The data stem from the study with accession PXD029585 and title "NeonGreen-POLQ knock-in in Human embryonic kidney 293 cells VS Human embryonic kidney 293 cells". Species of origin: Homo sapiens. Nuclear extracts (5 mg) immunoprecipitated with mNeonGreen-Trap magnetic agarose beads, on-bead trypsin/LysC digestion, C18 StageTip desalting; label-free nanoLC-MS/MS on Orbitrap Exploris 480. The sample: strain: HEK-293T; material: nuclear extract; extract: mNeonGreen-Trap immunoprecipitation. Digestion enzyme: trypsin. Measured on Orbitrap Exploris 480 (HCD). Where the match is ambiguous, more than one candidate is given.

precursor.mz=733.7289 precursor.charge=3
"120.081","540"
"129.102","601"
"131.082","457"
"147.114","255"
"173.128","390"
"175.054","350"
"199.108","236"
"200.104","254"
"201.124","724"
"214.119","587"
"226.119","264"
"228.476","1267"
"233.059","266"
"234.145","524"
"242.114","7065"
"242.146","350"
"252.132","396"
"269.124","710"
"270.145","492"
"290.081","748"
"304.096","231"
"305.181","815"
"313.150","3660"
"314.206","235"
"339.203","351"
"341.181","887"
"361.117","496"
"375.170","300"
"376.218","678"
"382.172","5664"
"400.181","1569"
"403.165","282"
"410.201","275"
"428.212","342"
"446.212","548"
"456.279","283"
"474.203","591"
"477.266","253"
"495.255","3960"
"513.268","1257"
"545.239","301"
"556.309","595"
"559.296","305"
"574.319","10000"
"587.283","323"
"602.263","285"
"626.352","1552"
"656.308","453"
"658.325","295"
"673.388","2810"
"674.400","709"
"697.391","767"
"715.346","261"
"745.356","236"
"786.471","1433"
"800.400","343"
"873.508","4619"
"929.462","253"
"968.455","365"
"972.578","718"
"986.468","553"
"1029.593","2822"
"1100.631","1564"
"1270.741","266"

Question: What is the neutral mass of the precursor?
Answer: Neutral mass: 2198.165 Da; formula: (m/z − 1.00728) × 3.

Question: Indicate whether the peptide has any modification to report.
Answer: Yes, it has acetylation on the N-terminus.

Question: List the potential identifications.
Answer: (+42.01)-AQASLLACEGLAGVSLVPTAASK (secure)

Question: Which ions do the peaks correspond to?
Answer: y1 (147.114), y2 (234.145), y3 (305.181), y4 (376.218), y5 (477.266), y6 (574.319), y7 (673.388), y8 (786.471), y9 (873.508), y10 (972.578), y11 (1029.593), y12 (1100.631), y14 (1270.741), b2 (242.114), b3 (313.150), b4 (400.181), b5 (513.268), b6 (626.352), b7 (697.391), b8 (800.400), b10 (986.468), y1-H2O (129.102), y6-H2O (556.309), b4-H2O (382.172), b5-H2O (495.255), b10-H2O (968.455), a2 (214.119), internal SL-CO (173.128), internal AC (175.054), internal PT (199.108), internal QA (200.104), internal SL (201.124), internal CE (233.059), internal PTA-H2O (252.132), internal PTA (270.145), internal CEG (290.081), internal ACE (304.096), internal SLL (314.206), internal PTAA (341.181), internal ACEG (361.117), internal CEGL (403.165), internal PTAAS (428.212)

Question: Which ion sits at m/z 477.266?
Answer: The peak at m/z 477.266 is y5: the last 5 residues (TAASK), charge 1+.

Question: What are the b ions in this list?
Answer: b2, b3, b4, b5, b6, b7, b8 and b10.